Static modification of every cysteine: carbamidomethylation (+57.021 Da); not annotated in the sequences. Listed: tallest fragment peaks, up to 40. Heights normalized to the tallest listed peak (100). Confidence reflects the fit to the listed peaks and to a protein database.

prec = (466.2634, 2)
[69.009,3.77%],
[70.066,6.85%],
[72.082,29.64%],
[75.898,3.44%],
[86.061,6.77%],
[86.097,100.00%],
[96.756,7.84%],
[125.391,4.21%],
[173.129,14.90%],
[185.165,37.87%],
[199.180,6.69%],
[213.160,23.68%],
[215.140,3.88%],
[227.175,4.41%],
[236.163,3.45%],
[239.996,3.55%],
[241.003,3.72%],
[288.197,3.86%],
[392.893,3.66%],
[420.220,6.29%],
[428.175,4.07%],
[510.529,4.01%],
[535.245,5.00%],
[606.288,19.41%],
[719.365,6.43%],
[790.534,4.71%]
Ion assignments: y4 at 420.220, y5 at 535.245, y6 at 606.288, y7 at 719.365, b2 at 213.160, a2 at 185.165, internal-LI-CO at 199.180, internal-LI at 227.175, Imm-V at 72.082, Imm-L/I at 86.097
Plausible peptides:
#1 VLIADGSTR, probability 99%
Mods: none
Chemical formula: C39H70N12O14
Monoisotopic mass: 930.5134 Da
Precursor error: -1.3 ppm
Backbone bonds with an ion: 4 of 8
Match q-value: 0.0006
Source protein: Sortilin N-terminal domain-containing protein (TRIADDRAFT_58585, B3S341)
Residues: 161-169
Precursor neutral mass: 930.512 Da

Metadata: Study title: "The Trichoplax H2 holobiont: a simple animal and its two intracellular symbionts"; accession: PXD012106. Sample: Trichoplax sp. H2. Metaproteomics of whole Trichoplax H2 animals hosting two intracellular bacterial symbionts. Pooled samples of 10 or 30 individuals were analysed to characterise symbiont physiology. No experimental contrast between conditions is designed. Sample conditions: material: whole animals. Proteins were subjected to digestion with trypsin. Fragmentation: HCD; instrument: Q Exactive.